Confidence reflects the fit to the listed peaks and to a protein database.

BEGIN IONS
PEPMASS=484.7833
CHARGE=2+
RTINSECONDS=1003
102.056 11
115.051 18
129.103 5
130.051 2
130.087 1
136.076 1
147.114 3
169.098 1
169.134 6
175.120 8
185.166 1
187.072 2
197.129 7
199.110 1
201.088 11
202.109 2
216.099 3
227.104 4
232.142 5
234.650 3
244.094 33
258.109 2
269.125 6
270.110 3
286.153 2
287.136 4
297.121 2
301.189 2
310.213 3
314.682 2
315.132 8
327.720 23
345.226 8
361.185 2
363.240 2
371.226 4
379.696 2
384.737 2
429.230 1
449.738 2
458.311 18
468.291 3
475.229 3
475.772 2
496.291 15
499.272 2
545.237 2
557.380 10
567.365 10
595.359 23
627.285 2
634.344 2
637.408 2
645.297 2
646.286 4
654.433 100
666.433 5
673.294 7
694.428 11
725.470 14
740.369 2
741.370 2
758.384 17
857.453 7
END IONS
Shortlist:
1. GGEAPVILGR - confident, 99%
Calculated monoisotopic mass: 967.5451 Da
Error: +7.2 ppm
Intensity explained: 64%
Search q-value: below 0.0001
From protein: Phosphoribosylformylglycinamidine cyclo-ligase (purM, A0A8S0WXI0)
Position in protein: 319-328
Observed mass: 967.552 Da
Order taken from the database: none
Fragment assignments:
immonium E 102.06
b2 115.05
internal AP 169.10
internal PV-CO 169.13
y1 175.12
internal GE 187.07
internal PV 197.13
internal EA 201.09
a3 216.10
y2 232.14
b3 244.09
internal GEA 258.11
a4 287.14
b4-H2O 297.12
internal PVI 310.21
b4 315.13
y6²⁺ 327.72
y3 345.23
y7²⁺ 363.24
y4 458.31
prec-H2O²⁺ 475.77
y5 557.38
y6-NH3 637.41
y6 654.43
y7 725.47

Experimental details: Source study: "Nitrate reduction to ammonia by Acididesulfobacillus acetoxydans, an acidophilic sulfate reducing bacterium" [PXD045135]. In terms of species, the sample is from Acididesulfobacillus acetoxydans. Experimental condition: strain: DSM 29876; material: cells; medium: anoxic basal medium with glycerol and yeast extract; time: mid-exponential phase; treatment: nitrate as electron acceptor (20 mM nitrate). enzyme=trypsin. These are HCD spectra acquired on Orbitrap Exploris 480.